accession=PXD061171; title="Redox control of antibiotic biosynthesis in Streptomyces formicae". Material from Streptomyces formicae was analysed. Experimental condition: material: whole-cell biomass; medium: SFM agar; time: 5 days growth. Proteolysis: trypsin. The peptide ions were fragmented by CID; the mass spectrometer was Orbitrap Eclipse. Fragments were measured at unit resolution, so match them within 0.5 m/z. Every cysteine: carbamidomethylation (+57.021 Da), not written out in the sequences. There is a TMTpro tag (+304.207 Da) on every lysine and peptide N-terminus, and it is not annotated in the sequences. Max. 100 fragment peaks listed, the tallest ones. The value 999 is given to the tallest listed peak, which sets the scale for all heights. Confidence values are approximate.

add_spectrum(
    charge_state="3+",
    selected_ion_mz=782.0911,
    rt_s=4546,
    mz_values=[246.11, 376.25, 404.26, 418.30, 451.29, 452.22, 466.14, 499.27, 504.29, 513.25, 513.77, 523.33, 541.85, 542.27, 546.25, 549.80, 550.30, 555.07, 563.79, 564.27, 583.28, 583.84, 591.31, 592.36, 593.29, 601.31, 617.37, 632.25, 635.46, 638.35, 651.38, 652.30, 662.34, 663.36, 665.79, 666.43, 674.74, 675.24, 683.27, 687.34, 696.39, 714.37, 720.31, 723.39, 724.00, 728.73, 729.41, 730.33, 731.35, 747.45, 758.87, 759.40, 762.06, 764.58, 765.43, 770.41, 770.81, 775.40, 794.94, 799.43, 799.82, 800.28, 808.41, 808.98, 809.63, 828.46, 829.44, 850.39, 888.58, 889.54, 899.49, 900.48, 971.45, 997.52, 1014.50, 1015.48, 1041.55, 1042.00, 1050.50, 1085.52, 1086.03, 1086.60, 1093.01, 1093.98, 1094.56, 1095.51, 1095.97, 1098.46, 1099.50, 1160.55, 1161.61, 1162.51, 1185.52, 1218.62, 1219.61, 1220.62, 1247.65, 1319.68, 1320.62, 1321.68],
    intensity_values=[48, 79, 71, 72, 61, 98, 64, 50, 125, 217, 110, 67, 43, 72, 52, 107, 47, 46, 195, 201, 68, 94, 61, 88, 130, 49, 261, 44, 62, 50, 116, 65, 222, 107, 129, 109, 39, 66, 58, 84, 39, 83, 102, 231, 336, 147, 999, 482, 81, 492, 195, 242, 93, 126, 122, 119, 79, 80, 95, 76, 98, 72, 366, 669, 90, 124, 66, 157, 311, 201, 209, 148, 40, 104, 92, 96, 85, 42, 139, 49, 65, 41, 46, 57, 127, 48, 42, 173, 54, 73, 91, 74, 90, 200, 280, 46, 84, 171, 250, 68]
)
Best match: ANTAILHTGFDAVPGSLEAR 99%
PTMs: only the fixed ones; Formula: C97[13C]7H167N27[15N]2O32; Precursor error: +0.3 ppm; Matched intensity: 46%; Backbone bonds with an ion: 15 of 19; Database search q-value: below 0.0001; Neutral mass: 2343.251 Da; Residues whose order the peaks leave open: N2-T3, G15-E18
Fragment matches: {"y_7": 729.41, "a_5": 747.45, "y_7 13C": 730.33, "b_13++": 808.41, "b_6": 888.58, "b_12++": 759.40, "b_11++": 723.39, "b_4": 662.34, "b_7++": 513.25, "y_9": 899.49, "b_6 13C": 889.54, "y_12": 1218.62, "b_8++": 563.79, "y_13": 1319.68, "y_9 13C": 900.48, "y_14++": 728.73, "b_10++": 665.79, "y_8": 828.46, "b_4 13C": 663.36, "y_10": 1014.50, "y_11": 1161.61, "b_9++": 592.36, "b_11-H2O++": 714.37, "b_5": 775.40, "b_1": 376.25, "b_13-H2O++": 799.43, "y_11 13C": 1162.51, "y_8 13C": 829.44, "b_3": 591.31, "b_19++": 1085.52, "y_2": 246.11, "y_6": 632.25}